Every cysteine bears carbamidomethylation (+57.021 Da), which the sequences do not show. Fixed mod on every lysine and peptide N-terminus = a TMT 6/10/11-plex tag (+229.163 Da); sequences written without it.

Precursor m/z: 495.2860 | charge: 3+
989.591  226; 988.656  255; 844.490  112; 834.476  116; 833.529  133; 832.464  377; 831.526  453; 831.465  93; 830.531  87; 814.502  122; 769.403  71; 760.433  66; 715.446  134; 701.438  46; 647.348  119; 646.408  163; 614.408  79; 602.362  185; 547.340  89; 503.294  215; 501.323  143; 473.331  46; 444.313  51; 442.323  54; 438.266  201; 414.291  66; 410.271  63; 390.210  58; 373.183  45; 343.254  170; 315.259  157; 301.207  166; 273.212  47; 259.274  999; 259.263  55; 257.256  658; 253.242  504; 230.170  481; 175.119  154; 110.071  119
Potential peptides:
#1 AHTTELVLNTR (90%)
#2 AHTTELVINTR (5%)
These differ only by I and L, which have the same mass.
Modifications: only the fixed ones
Formula: C61[13C]4H111N18[15N]O20
Monoisotopic mass: 1482.8357 Da
Backbone bonds with an ion: 8 of 10
Neutral mass: 1482.836 Da
Order taken from the database: N9-T10
What each peak is (first sequence): 175.119 (y1), 390.210 (y3), 503.294 (y4), 602.362 (y5), 715.446 (y6), 844.490 (y7), 301.207 (b1), 438.266 (b2), 769.403 (b5), 373.183 (y3-NH3), 273.212 (a1), 410.271 (a2), 110.071 (Imm-H), 230.170 (intact tag)

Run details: The analysed material came from Mytilus galloprovincialis. Experimental condition: run type: fraction series; material: gills; mixed conditions: control, solvent control (acetone) and TDCPP 10 µg/L at 7 and 28 days; extract: high pH reversed-phase peptide fraction; fraction: fraction 7. The enzyme used for digestion was trypsin. Mass spectrometer used: LTQ Orbitrap Elite.